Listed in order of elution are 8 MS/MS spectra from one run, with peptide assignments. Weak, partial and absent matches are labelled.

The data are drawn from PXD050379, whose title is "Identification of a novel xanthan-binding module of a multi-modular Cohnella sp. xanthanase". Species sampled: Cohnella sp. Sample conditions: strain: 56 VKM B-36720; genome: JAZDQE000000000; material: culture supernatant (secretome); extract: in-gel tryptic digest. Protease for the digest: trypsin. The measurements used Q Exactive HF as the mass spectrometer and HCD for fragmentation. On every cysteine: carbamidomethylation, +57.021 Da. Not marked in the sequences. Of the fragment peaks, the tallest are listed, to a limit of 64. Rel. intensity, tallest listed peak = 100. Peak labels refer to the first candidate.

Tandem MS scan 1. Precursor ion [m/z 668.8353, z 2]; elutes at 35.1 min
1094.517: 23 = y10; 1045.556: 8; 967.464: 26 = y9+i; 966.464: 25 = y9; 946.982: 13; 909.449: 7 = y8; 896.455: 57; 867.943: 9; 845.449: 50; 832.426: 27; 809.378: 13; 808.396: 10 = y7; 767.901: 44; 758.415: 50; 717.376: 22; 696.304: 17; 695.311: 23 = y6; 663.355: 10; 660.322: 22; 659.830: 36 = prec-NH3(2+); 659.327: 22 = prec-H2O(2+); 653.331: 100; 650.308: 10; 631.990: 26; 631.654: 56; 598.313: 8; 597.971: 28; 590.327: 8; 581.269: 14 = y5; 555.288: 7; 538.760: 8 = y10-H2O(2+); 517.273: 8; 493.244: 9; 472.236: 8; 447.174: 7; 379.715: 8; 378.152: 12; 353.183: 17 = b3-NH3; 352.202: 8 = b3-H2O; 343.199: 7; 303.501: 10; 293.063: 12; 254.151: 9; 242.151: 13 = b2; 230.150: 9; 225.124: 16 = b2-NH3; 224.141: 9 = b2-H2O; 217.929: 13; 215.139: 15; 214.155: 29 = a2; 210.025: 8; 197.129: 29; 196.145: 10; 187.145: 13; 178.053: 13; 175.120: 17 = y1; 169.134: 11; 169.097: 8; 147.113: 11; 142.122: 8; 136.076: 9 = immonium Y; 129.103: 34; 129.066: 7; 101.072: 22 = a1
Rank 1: QIQGTINGYGER selected as M+1
Match probability: 99%
Other possibilities: none found
Elemental formula: C56H90N18O20
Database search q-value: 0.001
Measured neutral mass: 1335.656 Da (M+1 peak)
Stretches of unproven order: Q1-I2, G8-E11

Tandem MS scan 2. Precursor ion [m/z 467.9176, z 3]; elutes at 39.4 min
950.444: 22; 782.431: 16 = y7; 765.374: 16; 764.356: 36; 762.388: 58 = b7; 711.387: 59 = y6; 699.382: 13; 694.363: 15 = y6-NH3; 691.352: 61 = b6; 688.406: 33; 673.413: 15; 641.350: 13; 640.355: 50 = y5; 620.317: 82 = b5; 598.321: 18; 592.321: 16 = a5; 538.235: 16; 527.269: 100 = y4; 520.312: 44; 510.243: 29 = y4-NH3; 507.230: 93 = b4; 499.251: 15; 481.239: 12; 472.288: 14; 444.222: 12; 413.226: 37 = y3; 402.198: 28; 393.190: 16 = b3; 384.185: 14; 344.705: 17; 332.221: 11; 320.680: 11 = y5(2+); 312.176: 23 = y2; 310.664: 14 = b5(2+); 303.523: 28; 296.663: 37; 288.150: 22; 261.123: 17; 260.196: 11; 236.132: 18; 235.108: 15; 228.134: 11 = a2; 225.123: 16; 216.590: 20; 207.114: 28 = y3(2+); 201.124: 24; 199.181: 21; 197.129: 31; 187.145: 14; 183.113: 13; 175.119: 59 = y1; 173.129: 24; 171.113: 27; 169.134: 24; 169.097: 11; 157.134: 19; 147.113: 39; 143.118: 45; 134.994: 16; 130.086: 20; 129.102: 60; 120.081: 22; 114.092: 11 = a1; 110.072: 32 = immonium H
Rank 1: [Formyl]-INHNIAALNTHR
Match probability: 65%
Other possibilities: none found
Measured neutral mass: 1400.731 Da

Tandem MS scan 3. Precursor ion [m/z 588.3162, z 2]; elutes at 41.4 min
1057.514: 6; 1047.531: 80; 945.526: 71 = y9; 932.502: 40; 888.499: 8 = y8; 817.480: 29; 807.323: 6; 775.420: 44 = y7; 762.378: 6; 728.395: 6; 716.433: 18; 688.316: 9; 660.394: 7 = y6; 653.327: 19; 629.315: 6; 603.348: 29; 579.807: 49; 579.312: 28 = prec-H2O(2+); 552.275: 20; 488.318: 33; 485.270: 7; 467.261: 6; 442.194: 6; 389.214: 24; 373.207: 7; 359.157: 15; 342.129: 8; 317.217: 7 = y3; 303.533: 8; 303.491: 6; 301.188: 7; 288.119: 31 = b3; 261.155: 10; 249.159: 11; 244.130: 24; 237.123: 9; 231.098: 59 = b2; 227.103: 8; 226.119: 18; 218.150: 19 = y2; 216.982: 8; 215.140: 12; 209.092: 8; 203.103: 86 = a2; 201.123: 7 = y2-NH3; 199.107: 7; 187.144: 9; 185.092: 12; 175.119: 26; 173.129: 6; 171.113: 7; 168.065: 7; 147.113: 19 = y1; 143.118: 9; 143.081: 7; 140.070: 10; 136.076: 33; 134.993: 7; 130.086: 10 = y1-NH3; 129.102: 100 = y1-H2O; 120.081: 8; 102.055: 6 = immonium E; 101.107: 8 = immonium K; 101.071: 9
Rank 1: SE[Methyl]GIDETLVAK
Match probability: 85%
Other possibilities: none found
Elemental formula: C50H86N12O20
Mass error: +8.3 ppm
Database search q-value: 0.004
Measured neutral mass: 1174.618 Da
Stretches of unproven order: S1-E2, E6-L8

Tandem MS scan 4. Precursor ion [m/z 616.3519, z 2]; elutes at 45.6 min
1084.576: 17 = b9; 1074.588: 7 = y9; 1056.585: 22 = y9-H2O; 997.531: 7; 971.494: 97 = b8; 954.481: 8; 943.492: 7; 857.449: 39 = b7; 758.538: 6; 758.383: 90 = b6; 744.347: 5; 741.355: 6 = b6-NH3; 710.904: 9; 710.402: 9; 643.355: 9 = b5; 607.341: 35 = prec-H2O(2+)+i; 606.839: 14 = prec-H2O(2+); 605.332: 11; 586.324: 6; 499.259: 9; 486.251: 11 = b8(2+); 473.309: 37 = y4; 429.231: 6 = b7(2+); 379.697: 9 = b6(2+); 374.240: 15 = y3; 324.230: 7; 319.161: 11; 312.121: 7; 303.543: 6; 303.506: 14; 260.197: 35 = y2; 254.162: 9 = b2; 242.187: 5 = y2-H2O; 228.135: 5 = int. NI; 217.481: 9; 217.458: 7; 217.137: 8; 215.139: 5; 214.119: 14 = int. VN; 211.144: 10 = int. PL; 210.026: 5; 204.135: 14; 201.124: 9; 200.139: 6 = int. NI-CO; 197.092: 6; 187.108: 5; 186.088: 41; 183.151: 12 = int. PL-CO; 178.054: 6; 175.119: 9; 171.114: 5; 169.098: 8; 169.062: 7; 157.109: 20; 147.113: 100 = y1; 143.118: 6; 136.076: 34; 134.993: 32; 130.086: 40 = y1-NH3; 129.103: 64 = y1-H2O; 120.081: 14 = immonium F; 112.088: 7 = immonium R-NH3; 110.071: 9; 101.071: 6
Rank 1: RPLFEDVNIK selected as M+1
Match probability: 99%
Other possibilities: none found
Elemental formula: C56H91N15O16
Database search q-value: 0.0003
Measured neutral mass: 1230.689 Da (M+1 peak)
Stretches of unproven order: L3-E5

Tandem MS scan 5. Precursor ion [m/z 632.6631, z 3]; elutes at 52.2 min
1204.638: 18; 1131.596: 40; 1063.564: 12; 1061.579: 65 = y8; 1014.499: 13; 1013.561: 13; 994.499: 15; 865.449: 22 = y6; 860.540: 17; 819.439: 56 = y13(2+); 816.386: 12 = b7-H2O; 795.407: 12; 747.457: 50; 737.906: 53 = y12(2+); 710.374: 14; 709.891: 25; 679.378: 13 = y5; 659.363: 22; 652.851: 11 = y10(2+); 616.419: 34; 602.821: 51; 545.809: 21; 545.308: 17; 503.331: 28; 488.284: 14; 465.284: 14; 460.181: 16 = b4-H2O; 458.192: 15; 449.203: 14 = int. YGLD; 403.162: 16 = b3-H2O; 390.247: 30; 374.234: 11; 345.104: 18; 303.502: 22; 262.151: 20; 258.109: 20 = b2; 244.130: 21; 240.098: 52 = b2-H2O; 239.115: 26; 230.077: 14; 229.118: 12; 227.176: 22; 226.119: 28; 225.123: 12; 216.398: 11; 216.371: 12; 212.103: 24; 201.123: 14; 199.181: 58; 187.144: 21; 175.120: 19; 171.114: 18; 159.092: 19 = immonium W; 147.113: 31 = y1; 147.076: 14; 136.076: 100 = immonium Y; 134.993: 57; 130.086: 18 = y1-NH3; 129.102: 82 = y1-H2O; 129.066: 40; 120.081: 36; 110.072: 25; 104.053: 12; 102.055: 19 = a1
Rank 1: EQYGLDKPVWQQYLK selected as M+1
Match probability: 99%
Other possibilities: none found
Elemental formula: C89H131N21O25
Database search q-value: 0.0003
Measured neutral mass: 1894.967 Da (M+1 peak)
Stretches of unproven order: E1-Q2, G4-L5, D6-K7, P8-V9, Q11-L14

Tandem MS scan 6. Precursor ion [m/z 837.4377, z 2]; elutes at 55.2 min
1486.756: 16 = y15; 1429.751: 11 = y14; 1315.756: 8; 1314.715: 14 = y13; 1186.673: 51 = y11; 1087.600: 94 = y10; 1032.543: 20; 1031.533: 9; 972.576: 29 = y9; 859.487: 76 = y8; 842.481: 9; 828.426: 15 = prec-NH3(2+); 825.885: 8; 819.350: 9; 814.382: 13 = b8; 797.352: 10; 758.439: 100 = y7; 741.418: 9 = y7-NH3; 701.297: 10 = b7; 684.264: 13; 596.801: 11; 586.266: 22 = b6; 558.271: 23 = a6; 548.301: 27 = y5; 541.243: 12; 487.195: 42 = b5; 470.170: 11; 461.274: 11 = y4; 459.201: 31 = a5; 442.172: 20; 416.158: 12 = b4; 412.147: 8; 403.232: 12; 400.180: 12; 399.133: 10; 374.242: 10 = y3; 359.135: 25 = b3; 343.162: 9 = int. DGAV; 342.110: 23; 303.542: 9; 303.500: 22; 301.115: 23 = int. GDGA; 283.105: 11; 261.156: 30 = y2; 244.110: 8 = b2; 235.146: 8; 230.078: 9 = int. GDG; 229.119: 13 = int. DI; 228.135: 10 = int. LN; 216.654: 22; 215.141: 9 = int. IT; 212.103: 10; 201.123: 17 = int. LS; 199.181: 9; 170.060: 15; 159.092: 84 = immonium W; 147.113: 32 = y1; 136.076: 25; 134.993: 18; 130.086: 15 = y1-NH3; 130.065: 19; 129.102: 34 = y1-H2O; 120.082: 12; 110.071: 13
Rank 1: WGDGAVDITPLSSLNK selected as M+1
Match probability: 99%
Other possibilities: none found
Elemental formula: C74H117N19O25
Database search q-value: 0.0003
Measured neutral mass: 1672.861 Da (M+1 peak)
Stretches of unproven order: P10-L11

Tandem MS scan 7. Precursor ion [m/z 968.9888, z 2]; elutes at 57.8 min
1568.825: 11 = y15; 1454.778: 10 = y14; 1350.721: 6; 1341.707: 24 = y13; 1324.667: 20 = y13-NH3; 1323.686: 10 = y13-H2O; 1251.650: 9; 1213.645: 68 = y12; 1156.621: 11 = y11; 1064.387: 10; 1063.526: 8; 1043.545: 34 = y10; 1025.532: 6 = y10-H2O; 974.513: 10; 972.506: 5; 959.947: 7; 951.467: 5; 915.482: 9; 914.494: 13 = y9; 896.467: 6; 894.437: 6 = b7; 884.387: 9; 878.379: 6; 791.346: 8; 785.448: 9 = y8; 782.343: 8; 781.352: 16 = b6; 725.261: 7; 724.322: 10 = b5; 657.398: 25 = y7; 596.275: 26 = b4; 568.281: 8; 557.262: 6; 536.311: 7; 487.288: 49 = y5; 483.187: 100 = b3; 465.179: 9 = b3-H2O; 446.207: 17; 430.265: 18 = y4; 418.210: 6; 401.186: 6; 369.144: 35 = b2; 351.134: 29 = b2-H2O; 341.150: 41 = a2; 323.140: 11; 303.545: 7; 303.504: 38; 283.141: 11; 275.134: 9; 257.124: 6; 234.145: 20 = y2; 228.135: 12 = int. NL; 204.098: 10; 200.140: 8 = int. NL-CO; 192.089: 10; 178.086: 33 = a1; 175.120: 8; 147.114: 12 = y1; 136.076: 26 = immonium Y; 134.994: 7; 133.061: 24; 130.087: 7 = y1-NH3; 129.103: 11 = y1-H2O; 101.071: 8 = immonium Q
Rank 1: [Acetyl]-YYNLQGLEEQGLGPVSK
Match probability: 80%
Other possibilities: none found
Measured neutral mass: 1935.963 Da

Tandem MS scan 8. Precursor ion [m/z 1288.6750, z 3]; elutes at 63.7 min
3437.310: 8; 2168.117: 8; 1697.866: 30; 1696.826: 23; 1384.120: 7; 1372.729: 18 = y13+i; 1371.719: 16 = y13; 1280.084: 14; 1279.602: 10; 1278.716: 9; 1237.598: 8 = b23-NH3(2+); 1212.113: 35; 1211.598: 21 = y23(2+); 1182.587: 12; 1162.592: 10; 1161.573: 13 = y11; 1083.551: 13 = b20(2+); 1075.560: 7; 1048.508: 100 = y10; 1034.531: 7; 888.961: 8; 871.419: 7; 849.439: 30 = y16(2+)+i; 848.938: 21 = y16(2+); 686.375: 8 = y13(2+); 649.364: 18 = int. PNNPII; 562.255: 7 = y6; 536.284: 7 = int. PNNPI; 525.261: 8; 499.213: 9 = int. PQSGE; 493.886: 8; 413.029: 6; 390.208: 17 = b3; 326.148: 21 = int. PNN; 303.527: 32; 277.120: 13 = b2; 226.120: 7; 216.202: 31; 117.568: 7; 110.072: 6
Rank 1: FELPQSGEPIKVDQN[Deamidated]GVLNVPNNPIIPFIEGDGTGR selected as M+2
Match probability: 20%
Other possibilities: FELPQSGEPIKVDQNGVLNVPNNPIIPFIEGDGTGR selected as M+3 (confidence 20%); FELPQSGEPIKVDQNGVLNVPNN[Deamidated]PIIPFIEGDGTGR selected as M+2 (confidence 5%); FELPQSGEPIKVDQNGVLNVPN[Deamidated]NPIIPFIEGDGTGR selected as M+2 (confidence 5%)
Measured neutral mass: 3863.003 Da (M+2 peak)